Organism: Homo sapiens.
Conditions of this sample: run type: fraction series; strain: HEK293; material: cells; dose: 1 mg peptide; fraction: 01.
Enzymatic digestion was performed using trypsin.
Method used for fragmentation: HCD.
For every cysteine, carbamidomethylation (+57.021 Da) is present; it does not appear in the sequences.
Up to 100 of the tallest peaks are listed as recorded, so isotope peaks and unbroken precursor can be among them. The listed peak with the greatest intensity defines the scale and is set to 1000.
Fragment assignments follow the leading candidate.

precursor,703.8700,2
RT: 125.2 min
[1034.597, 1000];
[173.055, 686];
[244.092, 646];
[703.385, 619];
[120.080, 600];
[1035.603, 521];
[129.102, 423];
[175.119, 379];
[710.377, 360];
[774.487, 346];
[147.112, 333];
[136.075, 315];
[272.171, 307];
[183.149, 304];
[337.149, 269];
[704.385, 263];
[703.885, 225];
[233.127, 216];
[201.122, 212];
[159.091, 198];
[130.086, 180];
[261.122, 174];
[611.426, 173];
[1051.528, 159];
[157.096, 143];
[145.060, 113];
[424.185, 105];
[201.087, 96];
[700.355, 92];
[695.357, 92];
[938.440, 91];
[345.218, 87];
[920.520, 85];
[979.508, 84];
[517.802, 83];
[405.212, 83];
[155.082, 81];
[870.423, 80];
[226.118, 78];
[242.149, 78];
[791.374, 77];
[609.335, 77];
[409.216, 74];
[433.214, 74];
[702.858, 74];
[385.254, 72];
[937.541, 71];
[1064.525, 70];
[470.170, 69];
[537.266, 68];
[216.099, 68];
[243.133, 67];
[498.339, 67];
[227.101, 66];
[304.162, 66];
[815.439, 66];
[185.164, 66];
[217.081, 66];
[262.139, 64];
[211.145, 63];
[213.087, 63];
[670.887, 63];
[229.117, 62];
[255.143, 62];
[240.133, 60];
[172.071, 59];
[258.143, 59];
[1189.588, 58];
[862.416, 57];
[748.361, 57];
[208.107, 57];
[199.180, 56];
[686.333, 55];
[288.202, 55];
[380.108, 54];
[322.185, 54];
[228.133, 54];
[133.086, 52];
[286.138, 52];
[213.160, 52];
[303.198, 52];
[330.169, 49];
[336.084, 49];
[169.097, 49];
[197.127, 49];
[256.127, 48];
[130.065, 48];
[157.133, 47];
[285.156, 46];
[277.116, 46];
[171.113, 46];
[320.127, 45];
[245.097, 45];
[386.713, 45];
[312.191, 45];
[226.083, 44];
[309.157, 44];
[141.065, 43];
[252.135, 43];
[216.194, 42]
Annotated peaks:
* 136.08 = imm(Y)
* 145.06 = a1
* 173.06 = b1
* 175.12 = y1
* 216.10 = a2
* 226.08 = b2-H2O
* 244.09 = b2
* 245.10 = b2 isotope
* 255.14 = y2-NH3
* 272.17 = y2
* 385.25 = y3
* 424.19 = int PYY
* 498.34 = y4
* 517.80 = y8++
* 537.27 = int PYYL
* 609.34 = y10-NH3++
* 611.43 = y5
* 695.36 = prec-NH3++
* 774.49 = y6
* 920.52 = y7-NH3
* 937.54 = y7
* 1034.60 = y8
* 1035.60 = y8 isotope
Sequence: [Carbamyl]-EAEPYYLLLPR (confidence 90%)
Monoisotopic mass: 1405.7242 Da | Mass error: +0.9 ppm | Backbone bonds with an ion: 10 of 10 | Protein match: Autophagy protein 5 (ATG5, Q9H1Y0) | Location: 31-41 | Neutral mass: 1405.725 Da | Order taken from the database: none